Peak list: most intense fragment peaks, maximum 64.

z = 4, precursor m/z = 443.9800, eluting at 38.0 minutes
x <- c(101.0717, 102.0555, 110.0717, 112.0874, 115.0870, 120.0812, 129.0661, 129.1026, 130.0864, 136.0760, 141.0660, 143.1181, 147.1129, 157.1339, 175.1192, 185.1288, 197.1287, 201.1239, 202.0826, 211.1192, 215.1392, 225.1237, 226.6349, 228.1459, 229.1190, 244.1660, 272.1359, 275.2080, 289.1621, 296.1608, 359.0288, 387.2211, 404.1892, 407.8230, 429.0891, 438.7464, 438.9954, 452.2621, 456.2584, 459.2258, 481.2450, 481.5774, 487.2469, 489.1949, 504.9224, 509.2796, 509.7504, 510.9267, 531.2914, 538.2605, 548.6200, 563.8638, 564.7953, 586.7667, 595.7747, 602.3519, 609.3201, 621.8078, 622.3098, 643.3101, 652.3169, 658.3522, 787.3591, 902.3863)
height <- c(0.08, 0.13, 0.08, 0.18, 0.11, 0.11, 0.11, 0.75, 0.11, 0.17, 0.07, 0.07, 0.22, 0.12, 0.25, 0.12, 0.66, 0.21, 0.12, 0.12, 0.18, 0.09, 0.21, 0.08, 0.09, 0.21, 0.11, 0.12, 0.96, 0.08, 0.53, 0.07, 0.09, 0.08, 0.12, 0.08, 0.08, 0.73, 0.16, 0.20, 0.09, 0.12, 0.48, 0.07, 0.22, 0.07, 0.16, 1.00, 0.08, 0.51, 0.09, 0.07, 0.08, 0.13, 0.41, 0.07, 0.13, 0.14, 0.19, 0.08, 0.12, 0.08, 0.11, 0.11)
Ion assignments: [(175.1192, "y1"), (289.1621, "y2"), (404.1892, "y3"), (459.2258, "y7²⁺"), (509.7504, "y8²⁺"), (538.2605, "y9²⁺"), (595.7747, "y10²⁺"), (652.3169, "y11²⁺"), (487.2469, "y12³⁺"), (510.9267, "y13³⁺"), (548.6200, "y14³⁺"), (272.1359, "y2-NH3"), (586.7667, "y10-H2O²⁺"), (643.3101, "y11-H2O²⁺"), (225.1237, "b2-H2O"), (296.1608, "b3-H2O"), (452.2621, "b4-H2O"), (226.6349, "b4-H2O²⁺"), (102.0555, "a1"), (215.1392, "a2"), (157.1339, "LA-CO internal"), (185.1288, "LA internal"), (201.1239, "LN[+0.9840]-CO internal"), (228.1459, "AR internal"), (229.1190, "LN[+0.9840] internal"), (456.2584, "ARLN[+0.9840] internal"), (112.0874, "R-NH3 immonium")]
Best match: ELARLN[+0.9840]GTLREDDNR
ID confidence: high
PTMs: deamidation on N6
Molecular formula: C71H121N25O28
Intensity explained: 55%
Protein match: Splicing factor 1 (SF1, Q15637)

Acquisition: Organism of origin: Homo sapiens. Experimental condition: strain: K562; material: cytoplasmic fraction; extract: total protein; method: nanoLC-MS/MS Q Exactive Plus, data-dependent. enzyme=trypsin. Dissociation method: HCD.